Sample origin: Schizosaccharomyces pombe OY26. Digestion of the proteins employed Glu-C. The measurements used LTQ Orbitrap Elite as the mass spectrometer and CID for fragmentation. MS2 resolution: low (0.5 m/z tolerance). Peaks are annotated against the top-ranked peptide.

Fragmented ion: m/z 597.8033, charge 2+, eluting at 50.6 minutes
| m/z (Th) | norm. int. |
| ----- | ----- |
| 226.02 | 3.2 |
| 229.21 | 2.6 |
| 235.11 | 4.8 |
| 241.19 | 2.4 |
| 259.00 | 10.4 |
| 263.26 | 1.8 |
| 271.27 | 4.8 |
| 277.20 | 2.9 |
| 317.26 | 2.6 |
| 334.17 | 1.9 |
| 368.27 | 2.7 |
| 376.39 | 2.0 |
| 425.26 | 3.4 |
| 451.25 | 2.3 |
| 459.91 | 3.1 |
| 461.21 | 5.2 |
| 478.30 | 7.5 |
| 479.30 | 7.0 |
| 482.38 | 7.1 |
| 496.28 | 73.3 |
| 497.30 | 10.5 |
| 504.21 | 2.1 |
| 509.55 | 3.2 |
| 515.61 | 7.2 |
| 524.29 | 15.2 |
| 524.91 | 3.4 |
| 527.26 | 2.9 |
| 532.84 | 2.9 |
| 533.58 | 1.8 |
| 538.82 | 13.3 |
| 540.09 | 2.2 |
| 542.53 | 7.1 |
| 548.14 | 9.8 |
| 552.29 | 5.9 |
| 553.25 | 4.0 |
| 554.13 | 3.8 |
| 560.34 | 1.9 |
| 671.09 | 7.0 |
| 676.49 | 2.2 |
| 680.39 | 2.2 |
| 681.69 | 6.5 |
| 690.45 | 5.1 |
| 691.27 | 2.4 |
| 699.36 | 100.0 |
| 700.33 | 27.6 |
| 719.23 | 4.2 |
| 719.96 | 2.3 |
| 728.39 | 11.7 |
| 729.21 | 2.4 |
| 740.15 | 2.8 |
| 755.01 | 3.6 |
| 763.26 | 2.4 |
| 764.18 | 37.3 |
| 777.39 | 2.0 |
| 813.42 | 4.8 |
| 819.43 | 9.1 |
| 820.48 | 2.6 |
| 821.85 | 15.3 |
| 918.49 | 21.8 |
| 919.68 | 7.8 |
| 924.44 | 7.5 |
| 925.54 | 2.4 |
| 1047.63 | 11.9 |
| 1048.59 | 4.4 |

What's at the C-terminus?
Glutamate, written E.

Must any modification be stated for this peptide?
No modifications to list.

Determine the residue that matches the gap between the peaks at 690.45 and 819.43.
gap=128.98; residue=glutamate (E); residue mass=129.04

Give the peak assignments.
277.20 is y2 +EE, 699.36 is y6, 924.44 is y8 +PQ, 271.27 is b3 +KAA, 368.27 is b4 +P, 496.28 is b5 +Q, 690.45 is b7 +PP, 819.43 is b8 +E, 918.49 is b9 +V, 1047.63 is b10 +E, 524.29 is b10(2+), 259.00 is y2-H2O, 478.30 is b5-H2O, 497.30 is b5 13C, 691.27 is b7 13C, 700.33 is y6 13C, 820.48 is b8 13C, 919.68 is b9 13C, 925.54 is y8 13C

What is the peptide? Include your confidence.
KAAPQPPEVEE, almost certain, 99%